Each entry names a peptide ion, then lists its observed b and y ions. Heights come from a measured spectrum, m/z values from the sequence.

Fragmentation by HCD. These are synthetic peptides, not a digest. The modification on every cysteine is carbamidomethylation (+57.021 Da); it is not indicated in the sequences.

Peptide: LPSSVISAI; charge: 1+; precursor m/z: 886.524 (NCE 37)
moz: 132.102 | rel_int: 130 | label: y1
moz: 203.139 | rel_int: 202 | label: y2
moz: 211.144 | rel_int: 575 | label: b2
moz: 298.176 | rel_int: 371 | label: b3
moz: 385.208 | rel_int: 999 | label: b4
moz: 484.277 | rel_int: 894 | label: b5

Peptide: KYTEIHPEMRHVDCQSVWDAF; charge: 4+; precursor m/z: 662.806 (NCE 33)
moz: 166.086 | rel_int: 999 | label: y1
moz: 237.123 | rel_int: 234 | label: y2
moz: 292.166 | rel_int: 37 | label: b2
moz: 352.150 | rel_int: 17 | label: y3
moz: 386.703 | rel_int: 24 | label: b6^2+
moz: 393.213 | rel_int: 8 | label: b3
moz: 429.217 | rel_int: 3 | label: b10^3+
moz: 522.256 | rel_int: 21 | label: b4
moz: 538.230 | rel_int: 4 | label: y4
moz: 546.268 | rel_int: 14 | label: b13^3+
moz: 599.612 | rel_int: 22 | label: b14^3+
moz: 635.340 | rel_int: 31 | label: b5
moz: 642.298 | rel_int: 83 | label: b15^3+
moz: 671.309 | rel_int: 128 | label: b16^3+
moz: 704.331 | rel_int: 12 | label: b17^3+
moz: 711.851 | rel_int: 10 | label: b11^2+
moz: 724.330 | rel_int: 4 | label: y6
moz: 760.341 | rel_int: 5 | label: y12^2+
moz: 761.385 | rel_int: 23 | label: b12^2+
moz: 766.358 | rel_int: 6 | label: b18^3+
moz: 772.399 | rel_int: 67 | label: b6
moz: 804.700 | rel_int: 27 | label: b19^3+
moz: 818.899 | rel_int: 38 | label: b13^2+
moz: 852.389 | rel_int: 17 | label: y7
moz: 898.914 | rel_int: 23 | label: b14^2+
moz: 962.943 | rel_int: 33 | label: b15^2+
moz: 1006.459 | rel_int: 66 | label: b16^2+
moz: 1055.994 | rel_int: 47 | label: b17^2+
moz: 1206.547 | rel_int: 5 | label: b19^2+

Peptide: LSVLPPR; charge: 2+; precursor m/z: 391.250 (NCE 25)
moz: 175.119 | rel_int: 70 | label: y1
moz: 201.123 | rel_int: 246 | label: b2
moz: 241.658 | rel_int: 27 | label: y4^2+
moz: 272.172 | rel_int: 22 | label: y2
moz: 291.192 | rel_int: 25 | label: y5^2+
moz: 300.192 | rel_int: 170 | label: b3
moz: 334.708 | rel_int: 11 | label: y6^2+
moz: 369.224 | rel_int: 999 | label: y3
moz: 413.276 | rel_int: 24 | label: b4
moz: 482.309 | rel_int: 614 | label: y4
moz: 581.377 | rel_int: 605 | label: y5
moz: 668.409 | rel_int: 511 | label: y6

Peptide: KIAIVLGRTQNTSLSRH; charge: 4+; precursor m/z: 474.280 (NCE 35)
moz: 156.077 | rel_int: 635 | label: y1
moz: 200.109 | rel_int: 27 | label: y3^2+
moz: 242.186 | rel_int: 118 | label: b2
moz: 256.651 | rel_int: 130 | label: y4^2+
moz: 300.167 | rel_int: 95 | label: y5^2+
moz: 312.178 | rel_int: 62 | label: y2
moz: 313.223 | rel_int: 116 | label: b3
moz: 350.690 | rel_int: 59 | label: y6^2+
moz: 399.210 | rel_int: 940 | label: y3
moz: 426.307 | rel_int: 482 | label: b4
moz: 512.294 | rel_int: 966 | label: y4
moz: 525.376 | rel_int: 424 | label: b5
moz: 528.314 | rel_int: 51 | label: b15^3+
moz: 540.848 | rel_int: 356 | label: b10^2+
moz: 597.870 | rel_int: 345 | label: b11^2+
moz: 599.326 | rel_int: 999 | label: y5
moz: 600.316 | rel_int: 269 | label: y10^2+
moz: 628.826 | rel_int: 714 | label: y11^2+
moz: 638.460 | rel_int: 49 | label: b6
moz: 685.368 | rel_int: 988 | label: y12^2+
moz: 691.909 | rel_int: 50 | label: b13^2+
moz: 700.374 | rel_int: 118 | label: y6
moz: 734.903 | rel_int: 705 | label: y13^2+
moz: 791.445 | rel_int: 116 | label: y14^2+
moz: 814.417 | rel_int: 50 | label: y7
moz: 826.963 | rel_int: 119 | label: y15^2+
moz: 952.630 | rel_int: 28 | label: b9

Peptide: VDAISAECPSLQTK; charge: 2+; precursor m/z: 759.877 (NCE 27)
moz: 147.113 | rel_int: 22 | label: y1
moz: 215.103 | rel_int: 209 | label: b2
moz: 248.160 | rel_int: 86 | label: y2
moz: 286.140 | rel_int: 850 | label: b3
moz: 376.219 | rel_int: 86 | label: y3
moz: 399.224 | rel_int: 120 | label: b4
moz: 417.213 | rel_int: 8 | label: y7^2+
moz: 481.734 | rel_int: 10 | label: y8^2+
moz: 486.256 | rel_int: 45 | label: b5
moz: 489.303 | rel_int: 36 | label: y4
moz: 517.253 | rel_int: 11 | label: y9^2+
moz: 557.293 | rel_int: 39 | label: b6
moz: 560.769 | rel_int: 33 | label: y10^2+
moz: 576.335 | rel_int: 23 | label: y5
moz: 617.311 | rel_int: 52 | label: y11^2+
moz: 652.829 | rel_int: 23 | label: y12^2+
moz: 673.388 | rel_int: 381 | label: y6
moz: 686.336 | rel_int: 36 | label: b7
moz: 710.343 | rel_int: 4 | label: y13^2+
moz: 833.419 | rel_int: 303 | label: y7
moz: 846.366 | rel_int: 29 | label: b8
moz: 943.419 | rel_int: 2 | label: b9
moz: 962.461 | rel_int: 299 | label: y8
moz: 1030.451 | rel_int: 4 | label: b10
moz: 1033.498 | rel_int: 300 | label: y9
moz: 1120.530 | rel_int: 999 | label: y10
moz: 1143.535 | rel_int: 8 | label: b11
moz: 1233.614 | rel_int: 76 | label: y11
moz: 1271.594 | rel_int: 8 | label: b12
moz: 1304.651 | rel_int: 31 | label: y12
moz: 1372.641 | rel_int: 3 | label: b13
moz: 1419.678 | rel_int: 10 | label: y13

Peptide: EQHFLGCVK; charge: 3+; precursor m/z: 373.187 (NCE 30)
moz: 147.113 | rel_int: 340 | label: y1
moz: 203.610 | rel_int: 26 | label: y3^2+
moz: 246.181 | rel_int: 309 | label: y2
moz: 395.167 | rel_int: 99 | label: b3
moz: 406.212 | rel_int: 198 | label: y3
moz: 430.726 | rel_int: 64 | label: y7^2+
moz: 463.233 | rel_int: 999 | label: y4
moz: 542.236 | rel_int: 10 | label: b4
moz: 576.317 | rel_int: 156 | label: y5
moz: 723.386 | rel_int: 111 | label: y6

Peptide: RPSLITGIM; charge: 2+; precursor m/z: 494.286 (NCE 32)
moz: 150.058 | rel_int: 455 | label: y1
moz: 254.161 | rel_int: 11 | label: b2
moz: 263.142 | rel_int: 46 | label: y2
moz: 284.184 | rel_int: 6 | label: b5^2+
moz: 320.164 | rel_int: 5 | label: y3
moz: 334.708 | rel_int: 12 | label: b6^2+
moz: 341.193 | rel_int: 6 | label: b3
moz: 363.219 | rel_int: 30 | label: b7^2+
moz: 419.761 | rel_int: 7 | label: b8^2+
moz: 421.212 | rel_int: 9 | label: y4
moz: 454.277 | rel_int: 90 | label: b4
moz: 567.361 | rel_int: 124 | label: b5
moz: 668.409 | rel_int: 95 | label: b6
moz: 725.430 | rel_int: 999 | label: b7
moz: 838.515 | rel_int: 415 | label: b8

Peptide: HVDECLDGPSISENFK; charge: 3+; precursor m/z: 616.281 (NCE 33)
moz: 147.113 | rel_int: 133 | label: y1
moz: 237.135 | rel_int: 309 | label: b2
moz: 294.181 | rel_int: 133 | label: y2
moz: 321.121 | rel_int: 158 | label: b5^2+
moz: 352.162 | rel_int: 138 | label: b3
moz: 369.195 | rel_int: 15 | label: y6^2+
moz: 377.663 | rel_int: 25 | label: b6^2+
moz: 408.224 | rel_int: 217 | label: y3
moz: 435.177 | rel_int: 11 | label: b7^2+
moz: 461.237 | rel_int: 394 | label: y8^2+
moz: 481.204 | rel_int: 272 | label: b4
moz: 489.748 | rel_int: 35 | label: y9^2+
moz: 537.267 | rel_int: 134 | label: y4
moz: 624.299 | rel_int: 999 | label: y5
moz: 641.235 | rel_int: 870 | label: b5
moz: 737.383 | rel_int: 392 | label: y6
moz: 754.319 | rel_int: 263 | label: b6
moz: 824.415 | rel_int: 519 | label: y7
moz: 869.346 | rel_int: 314 | label: b7
moz: 921.468 | rel_int: 269 | label: y8
moz: 926.367 | rel_int: 256 | label: b8
moz: 978.489 | rel_int: 253 | label: y9
moz: 1093.516 | rel_int: 176 | label: y10
moz: 1110.452 | rel_int: 19 | label: b10

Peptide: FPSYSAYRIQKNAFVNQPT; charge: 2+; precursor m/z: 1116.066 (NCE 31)
moz: 120.066 | rel_int: 152 | label: y1
moz: 217.118 | rel_int: 999 | label: y2
moz: 245.128 | rel_int: 276 | label: b2
moz: 332.160 | rel_int: 207 | label: b3
moz: 345.177 | rel_int: 33 | label: y3
moz: 495.224 | rel_int: 39 | label: b4
moz: 653.293 | rel_int: 39 | label: b6
moz: 671.351 | rel_int: 60 | label: b11^2+
moz: 728.373 | rel_int: 55 | label: b12^2+
moz: 763.891 | rel_int: 70 | label: b13^2+
moz: 837.425 | rel_int: 45 | label: b14^2+
moz: 972.457 | rel_int: 117 | label: b8
moz: 1085.542 | rel_int: 71 | label: b9